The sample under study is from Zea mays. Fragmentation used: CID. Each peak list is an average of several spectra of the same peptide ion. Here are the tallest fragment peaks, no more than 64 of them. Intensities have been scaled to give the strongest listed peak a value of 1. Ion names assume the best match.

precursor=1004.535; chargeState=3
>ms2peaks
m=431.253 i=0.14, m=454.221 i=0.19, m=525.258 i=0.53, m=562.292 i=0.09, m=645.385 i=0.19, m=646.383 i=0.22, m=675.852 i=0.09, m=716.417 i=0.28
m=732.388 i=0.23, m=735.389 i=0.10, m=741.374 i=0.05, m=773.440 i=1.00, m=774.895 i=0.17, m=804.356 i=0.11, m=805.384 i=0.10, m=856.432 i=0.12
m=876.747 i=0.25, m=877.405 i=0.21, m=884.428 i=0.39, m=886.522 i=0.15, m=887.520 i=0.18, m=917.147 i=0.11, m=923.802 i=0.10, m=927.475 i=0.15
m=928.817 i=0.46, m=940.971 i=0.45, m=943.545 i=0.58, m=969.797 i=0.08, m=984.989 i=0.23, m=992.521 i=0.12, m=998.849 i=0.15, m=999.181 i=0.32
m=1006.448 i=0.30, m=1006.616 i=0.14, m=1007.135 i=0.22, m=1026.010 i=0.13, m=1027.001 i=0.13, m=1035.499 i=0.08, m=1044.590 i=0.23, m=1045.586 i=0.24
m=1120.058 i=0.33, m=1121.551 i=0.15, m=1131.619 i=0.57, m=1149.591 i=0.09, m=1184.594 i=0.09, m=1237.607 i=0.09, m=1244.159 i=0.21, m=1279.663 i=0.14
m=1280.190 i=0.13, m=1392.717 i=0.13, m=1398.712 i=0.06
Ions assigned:
431.253 y4
454.221 b4
525.258 b5
645.385 y6
675.852 b12^2
716.417 y7
732.388 b13^2
735.389 b7
773.440 y8
774.895 y16^2
884.428 b16^2
886.522 y9
928.817 y27^3
940.971 b17^2
943.545 y10
998.849 prec-NH3^3
999.181 prec-NH3^3 M+1
1026.010 b19-H2O^2
1044.590 y11
1045.586 y11 M+1
1120.058 b21^2
1131.619 y12
1237.607 b11
1244.159 y24^2
1279.663 y25^2
1392.717 y27^2
Call: INPEAPLDKVC[Carbamidomethyl]ILSC[Carbamidomethyl]GISTGLGATLNVAK
Confidence: very high, 99%
Mods: carbamidomethylation on C11 and carbamidomethylation on C15; Matched intensity: 68%; Cleavages seen: 16 of 28; Protein: Alcohol dehydrogenase 2 (ADH2, P04707); Position in protein: 163-191; Taxon: Zea mays